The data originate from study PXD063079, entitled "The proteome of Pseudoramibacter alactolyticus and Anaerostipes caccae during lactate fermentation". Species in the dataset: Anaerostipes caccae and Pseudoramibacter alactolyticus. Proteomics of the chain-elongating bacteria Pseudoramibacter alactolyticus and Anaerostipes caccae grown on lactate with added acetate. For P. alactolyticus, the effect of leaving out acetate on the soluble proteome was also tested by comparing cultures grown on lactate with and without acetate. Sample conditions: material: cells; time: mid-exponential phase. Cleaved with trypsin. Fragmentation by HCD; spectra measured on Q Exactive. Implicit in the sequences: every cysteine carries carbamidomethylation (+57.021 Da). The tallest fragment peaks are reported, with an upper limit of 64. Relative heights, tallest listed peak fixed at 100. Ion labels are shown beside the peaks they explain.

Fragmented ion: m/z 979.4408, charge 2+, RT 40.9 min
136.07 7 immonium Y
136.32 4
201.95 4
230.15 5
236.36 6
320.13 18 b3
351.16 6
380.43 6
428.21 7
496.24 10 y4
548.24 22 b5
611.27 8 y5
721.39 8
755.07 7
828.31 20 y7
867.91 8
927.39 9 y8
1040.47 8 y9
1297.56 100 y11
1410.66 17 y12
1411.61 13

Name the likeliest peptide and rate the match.
TAM(ox)VEIPCIVGCN(deam)GYEK, probability 98%

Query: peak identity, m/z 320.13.
Identity of m/z 320.13: b3 - the first 3 residues (TAM), charge 1+.